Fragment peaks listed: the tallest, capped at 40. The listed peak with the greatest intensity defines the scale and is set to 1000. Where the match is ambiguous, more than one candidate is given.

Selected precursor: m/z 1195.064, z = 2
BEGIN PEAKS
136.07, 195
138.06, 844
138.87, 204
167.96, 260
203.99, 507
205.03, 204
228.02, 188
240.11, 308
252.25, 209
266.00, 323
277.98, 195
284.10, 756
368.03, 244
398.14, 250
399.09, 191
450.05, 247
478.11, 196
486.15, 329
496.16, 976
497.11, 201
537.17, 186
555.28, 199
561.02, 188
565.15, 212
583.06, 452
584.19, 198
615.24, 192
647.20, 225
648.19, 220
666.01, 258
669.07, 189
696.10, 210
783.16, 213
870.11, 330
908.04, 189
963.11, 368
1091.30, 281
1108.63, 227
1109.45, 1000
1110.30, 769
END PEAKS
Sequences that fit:
1. SEGDNYSATLLEPAASSLSPDHK	90%
PTMs: none
Molecular formula: C101H157N27O40
Monoisotopic mass: 2388.1081 Da
Share of listed intensity explained: 54%
Bonds covered: 8 of 22
Stretches of unproven order: S1-Y6, S7-E12, P13-A15, P20-D21, H22-K23
Peak labels:
- y2, 284.10
- y4, 496.16
- y5, 583.06
- y6, 696.10
- y7, 783.16
- y8, 870.11
- y11, 1109.45
- y11^2+, 555.28
- b6, 666.01
- y2-H2O, 266.00
- y4-H2O, 478.11
- y5-H2O, 565.15
- y11-H2O, 1091.30
- b9-NH3, 908.04
- imm(Y), 136.07
- y4 iso1, 497.11
- y5 iso1, 584.19
- y11 iso1, 1110.30

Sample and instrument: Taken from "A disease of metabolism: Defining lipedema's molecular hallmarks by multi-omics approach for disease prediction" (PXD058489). The sample material stems from Homo sapiens. The study characterises molecular hallmarks of lipedema, a chronic disease of subcutaneous adipose tissue in women, with a multi-omics approach comparing patients with control subjects. This deposit holds label-free proteomics of subcutaneous adipose tissue lysates, each separated by SDS-PAGE into eight gel slices. Experimental condition: run type: fraction series; material: subcutaneous adipose tissue; fraction: gel slice 1. Cleavage enzyme: trypsin. Data acquired on Orbitrap Fusion Lumos. Fragment m/z values are accurate only to about 0.5.